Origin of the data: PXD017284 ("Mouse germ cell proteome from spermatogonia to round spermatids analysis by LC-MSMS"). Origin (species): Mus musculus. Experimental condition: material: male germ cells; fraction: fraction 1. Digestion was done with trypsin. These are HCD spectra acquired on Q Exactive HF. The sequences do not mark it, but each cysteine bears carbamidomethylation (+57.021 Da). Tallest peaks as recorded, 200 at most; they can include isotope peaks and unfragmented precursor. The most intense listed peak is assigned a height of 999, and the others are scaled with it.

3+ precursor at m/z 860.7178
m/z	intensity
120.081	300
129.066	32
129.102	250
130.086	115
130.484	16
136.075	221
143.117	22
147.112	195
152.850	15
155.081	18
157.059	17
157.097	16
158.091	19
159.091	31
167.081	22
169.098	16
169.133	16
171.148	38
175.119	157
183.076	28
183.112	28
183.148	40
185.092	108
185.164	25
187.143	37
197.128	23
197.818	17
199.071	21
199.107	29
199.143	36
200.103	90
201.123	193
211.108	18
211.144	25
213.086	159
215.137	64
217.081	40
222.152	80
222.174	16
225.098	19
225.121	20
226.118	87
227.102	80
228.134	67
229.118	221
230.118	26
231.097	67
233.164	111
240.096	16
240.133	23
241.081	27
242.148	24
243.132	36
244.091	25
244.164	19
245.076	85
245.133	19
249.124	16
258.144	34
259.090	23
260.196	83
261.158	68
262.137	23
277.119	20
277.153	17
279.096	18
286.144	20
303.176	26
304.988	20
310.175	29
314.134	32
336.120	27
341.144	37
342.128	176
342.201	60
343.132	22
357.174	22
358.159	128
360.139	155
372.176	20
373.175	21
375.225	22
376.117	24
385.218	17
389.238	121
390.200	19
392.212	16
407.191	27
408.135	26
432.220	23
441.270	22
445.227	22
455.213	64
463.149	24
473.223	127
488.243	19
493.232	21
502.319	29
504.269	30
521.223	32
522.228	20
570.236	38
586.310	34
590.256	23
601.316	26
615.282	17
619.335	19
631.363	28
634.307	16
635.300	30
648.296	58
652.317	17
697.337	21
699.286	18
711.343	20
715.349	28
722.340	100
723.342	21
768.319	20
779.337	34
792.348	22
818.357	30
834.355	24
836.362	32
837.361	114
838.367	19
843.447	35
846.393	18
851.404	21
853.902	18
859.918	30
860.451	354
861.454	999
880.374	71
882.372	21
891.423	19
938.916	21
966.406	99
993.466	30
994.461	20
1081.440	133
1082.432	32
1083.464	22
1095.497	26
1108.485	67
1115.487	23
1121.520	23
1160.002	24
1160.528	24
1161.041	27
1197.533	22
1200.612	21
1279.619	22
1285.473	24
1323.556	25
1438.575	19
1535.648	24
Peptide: LDEYLNSPLPDEIDEN(deam)SMEDIK (99%)
Modifications: deamidation on N16
Molecular formula: C110H170N24O45S
Theoretical neutral mass: 2579.1473 Da
Order taken from the database: L1-D2, N6-L9, E12-I13
Peak identities: 129.102 -> y1-H2O, 229.118 -> b2, 136.075 -> imm(Y), 147.112 -> y1, 201.123 -> a2, 342.128 -> int PDE, 1081.440 -> y9, 358.159 -> b3, 130.086 -> y1-NH3, 837.361 -> y7, 722.340 -> y6, 966.406 -> y8, 260.196 -> y2, 455.213 -> int LPDE, 570.236 -> int PDEID, 521.223 -> b4, 635.300 -> y5, 504.269 -> y4, 818.357 -> b7-NH3, 1323.556 -> y11, 463.149 -> int EN(deam)SM, 376.117 -> int MED, 1535.648 -> y13, 343.132 -> int PDE isotope, 375.225 -> y3, 723.342 -> y6 isotope, 493.232 -> a4, 522.228 -> b4 isotope, 768.319 -> y13 2+, 1438.575 -> y12, 838.367 -> y7 isotope, 211.108 -> b2-H2O, 699.286 -> int PDEIDE, 634.307 -> b5